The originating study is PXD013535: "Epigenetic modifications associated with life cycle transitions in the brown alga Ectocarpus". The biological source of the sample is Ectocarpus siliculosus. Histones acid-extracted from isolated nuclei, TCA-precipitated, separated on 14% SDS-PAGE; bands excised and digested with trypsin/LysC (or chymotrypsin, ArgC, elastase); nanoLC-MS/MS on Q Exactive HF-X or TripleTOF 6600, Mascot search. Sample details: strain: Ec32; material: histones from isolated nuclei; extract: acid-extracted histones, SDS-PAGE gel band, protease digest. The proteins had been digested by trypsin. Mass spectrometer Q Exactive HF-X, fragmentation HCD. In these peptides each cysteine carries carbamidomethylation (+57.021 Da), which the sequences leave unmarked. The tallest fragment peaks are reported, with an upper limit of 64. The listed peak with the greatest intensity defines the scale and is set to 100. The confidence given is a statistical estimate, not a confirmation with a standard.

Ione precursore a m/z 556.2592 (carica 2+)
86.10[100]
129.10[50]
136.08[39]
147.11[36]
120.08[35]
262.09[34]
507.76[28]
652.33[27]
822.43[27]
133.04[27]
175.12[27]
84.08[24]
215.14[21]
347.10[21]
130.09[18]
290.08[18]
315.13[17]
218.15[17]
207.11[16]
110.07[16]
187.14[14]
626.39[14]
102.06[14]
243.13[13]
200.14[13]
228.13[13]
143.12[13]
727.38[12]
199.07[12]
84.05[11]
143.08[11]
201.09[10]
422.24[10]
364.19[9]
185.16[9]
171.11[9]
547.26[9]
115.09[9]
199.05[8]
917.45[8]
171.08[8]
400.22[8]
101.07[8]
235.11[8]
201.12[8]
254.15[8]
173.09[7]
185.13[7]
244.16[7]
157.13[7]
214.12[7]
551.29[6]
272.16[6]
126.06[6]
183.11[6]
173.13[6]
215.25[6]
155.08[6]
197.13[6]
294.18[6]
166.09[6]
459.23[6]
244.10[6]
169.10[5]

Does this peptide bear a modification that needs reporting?
Negative.

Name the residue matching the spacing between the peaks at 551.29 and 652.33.
That is a gap of 101.04, so it matches threonine (T) (residue mass 101.05).

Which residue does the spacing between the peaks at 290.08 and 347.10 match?
Subtraction gives 57.02, which matches the residue mass of glycine (G) (57.02).

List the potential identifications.
CEGITEGFAK, 99%

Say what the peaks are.
ion	m/z
imm. L/I	86.10
y1-H2O	129.10
y1	147.11
imm. F	120.08
a2	262.09
y6	652.33
y8	822.43
a1	133.04
imm. K-NH3	84.08
IT internal	215.14
b3	347.10
y1-NH3	130.09
b2	290.08
y2	218.15
IT-CO internal	187.14
imm. E	102.06
y2-H2O	200.14
GI-CO internal	143.12
imm. E-H2O	84.05
y4	422.24
GI internal	171.11
prec-H2O^2	547.26
y2-NH3	201.12
GIT-H2O internal	254.15
y5	551.29
GIT internal	272.16
IT-H2O internal	197.13

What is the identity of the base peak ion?
m/z 86.10 = imm. L/I; the immonium ion of leucine or isoleucine.

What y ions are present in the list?
y1, y2, y4, y5, y6 and y8.

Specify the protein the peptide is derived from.
Mercuric reductase (Esi_0006_0185, D8LQL6), residues 481 to 490.

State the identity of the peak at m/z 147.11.
m/z 147.11 = y1; the last residue (K), charge 1+.